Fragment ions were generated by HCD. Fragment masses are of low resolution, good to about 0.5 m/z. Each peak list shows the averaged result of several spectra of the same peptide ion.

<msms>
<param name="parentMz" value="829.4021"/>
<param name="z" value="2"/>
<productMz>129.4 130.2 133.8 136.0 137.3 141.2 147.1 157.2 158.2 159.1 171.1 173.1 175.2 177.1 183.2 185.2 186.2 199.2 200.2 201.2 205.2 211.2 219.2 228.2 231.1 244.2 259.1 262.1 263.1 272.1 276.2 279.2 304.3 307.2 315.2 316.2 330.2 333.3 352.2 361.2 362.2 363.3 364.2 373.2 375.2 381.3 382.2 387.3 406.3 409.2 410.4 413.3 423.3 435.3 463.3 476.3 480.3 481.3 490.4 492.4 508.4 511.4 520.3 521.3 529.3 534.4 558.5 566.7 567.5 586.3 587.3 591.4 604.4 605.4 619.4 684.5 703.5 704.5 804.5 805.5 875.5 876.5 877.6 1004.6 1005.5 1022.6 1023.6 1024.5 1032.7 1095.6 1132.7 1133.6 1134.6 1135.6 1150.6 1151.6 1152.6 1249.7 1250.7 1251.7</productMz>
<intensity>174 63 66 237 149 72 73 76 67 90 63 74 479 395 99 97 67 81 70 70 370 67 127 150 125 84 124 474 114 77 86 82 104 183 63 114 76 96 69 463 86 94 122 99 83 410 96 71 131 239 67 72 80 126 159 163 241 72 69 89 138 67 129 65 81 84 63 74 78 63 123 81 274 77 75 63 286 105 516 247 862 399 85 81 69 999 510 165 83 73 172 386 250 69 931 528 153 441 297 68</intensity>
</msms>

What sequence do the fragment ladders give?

Precursor (2+) at m/z 829.4021: neutral mass 1656.790 Da.

The y series goes from the C-terminus, and its starting value is water plus a proton (19.018):
y1 175.2: +156.2 = R
y 361.2: +186.0 = a gap (could be W, or A + D, or E + G, or S + V, in either order)
y 476.3: +115.1 = D
y 604.4: +128.1 = K/Q
y 703.5: +99.1 = V
y 804.5: +101.0 = T
y 875.5: +71.0 = A
y 1022.6: +147.1 = F
y 1150.6: +128.0 = K/Q
y 1249.7: +99.1 = V
The last y ion falls 408.1 short of MH+, which corresponds to unidentified residues

b ions read from the N-terminal end; the starting point is a proton (1.007):
b2 205.2: +204.2 = a gap (could be C + T, or F + G, or G + M(+15.99), in either order)
b3 262.1: +56.9 = G
b4 409.2: +147.1 = F
b5 508.4: +99.2 = V

That gives {204.2}GFV(K/Q)FATV(K/Q)D{186.0}R; these steps do not settle the rest.

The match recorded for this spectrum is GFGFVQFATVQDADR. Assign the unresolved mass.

204.2 Da is GF, whose residues add up to 204.090.
186.0 Da is AD, whose residues add up to 186.064.
The whole peptide comes to 1656.790 Da, against 1656.790 measured.

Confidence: 99%
Peak labels: 157.2 [y1-H2O], 175.2 [y1], 177.1 [a2], 205.2 [b2], 244.2 [b3-H2O], 262.1 [b3], 272.1 [y2-H2O], 361.2 [y3], 362.2 [y3 M+1], 381.3 [a4], 409.2 [b4], 410.4 [b4 M+1], 476.3 [y4], 480.3 [a5], 490.4 [b5-H2O], 508.4 [b5], 586.3 [y5-H2O], 587.3 [y5-NH3], 604.4 [y5], 605.4 [y5 M+1], 619.4 [b6-NH3], 703.5 [y6], 704.5 [y6 M+1], 804.5 [y7], 805.5 [y7 M+1], 875.5 [y8], 876.5 [y8 M+1], 1004.6 [y9-H2O], 1022.6 [y9], 1023.6 [y9 M+1], 1133.6 [y10-NH3], 1134.6 [y10-NH3 M+1], 1150.6 [y10], 1151.6 [y10 M+1], 1249.7 [y11], 1250.7 [y11 M+1]